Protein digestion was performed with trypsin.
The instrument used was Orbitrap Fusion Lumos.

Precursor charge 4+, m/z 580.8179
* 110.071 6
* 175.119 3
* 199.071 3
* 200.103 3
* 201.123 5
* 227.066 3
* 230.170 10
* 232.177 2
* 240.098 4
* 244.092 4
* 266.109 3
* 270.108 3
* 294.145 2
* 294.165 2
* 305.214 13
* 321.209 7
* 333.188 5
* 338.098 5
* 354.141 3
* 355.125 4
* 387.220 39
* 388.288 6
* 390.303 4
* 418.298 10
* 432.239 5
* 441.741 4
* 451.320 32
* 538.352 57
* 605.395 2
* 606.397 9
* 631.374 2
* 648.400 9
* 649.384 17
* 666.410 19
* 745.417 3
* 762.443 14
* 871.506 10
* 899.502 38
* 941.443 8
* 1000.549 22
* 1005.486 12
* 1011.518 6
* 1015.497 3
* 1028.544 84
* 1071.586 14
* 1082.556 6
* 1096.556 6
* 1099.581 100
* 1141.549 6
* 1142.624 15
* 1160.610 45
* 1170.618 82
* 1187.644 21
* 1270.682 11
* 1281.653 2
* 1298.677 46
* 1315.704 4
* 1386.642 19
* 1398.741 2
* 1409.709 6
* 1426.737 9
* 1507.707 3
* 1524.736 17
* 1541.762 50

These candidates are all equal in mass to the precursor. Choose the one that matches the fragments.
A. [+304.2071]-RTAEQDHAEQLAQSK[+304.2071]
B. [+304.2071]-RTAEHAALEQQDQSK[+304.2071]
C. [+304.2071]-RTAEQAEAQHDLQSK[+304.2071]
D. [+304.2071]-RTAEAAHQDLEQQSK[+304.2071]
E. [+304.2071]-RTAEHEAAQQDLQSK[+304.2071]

Chosen: E ([+304.2071]-RTAEHEAAQQDLQSK[+304.2071]). b and y ions matched in the spectrum: 5 for A, 5 for B, 7 for C, 4 for D and 11 for E.

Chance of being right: 0.99
Fragment matches: 110.071 H immonium, 200.103 internal AQ, 244.092 internal QD, 305.214 whole tag, 441.741 b5-NH3²⁺, 451.320 y1, 538.352 y2, 648.400 y3-H2O, 649.384 y3-NH3, 666.410 y3, 745.417 b4-NH3, 762.443 b4, 871.506 a5, 899.502 b5, 1000.549 a6, 1011.518 b6-NH3, 1028.544 b6, 1071.586 a7, 1082.556 b7-NH3, 1099.581 b7, 1142.624 a8, 1170.618 b8, 1270.682 a9, 1281.653 b9-NH3, 1298.677 b9, 1398.741 a10, 1409.709 b10-NH3, 1426.737 b10, 1524.736 b11-NH3, 1541.762 b11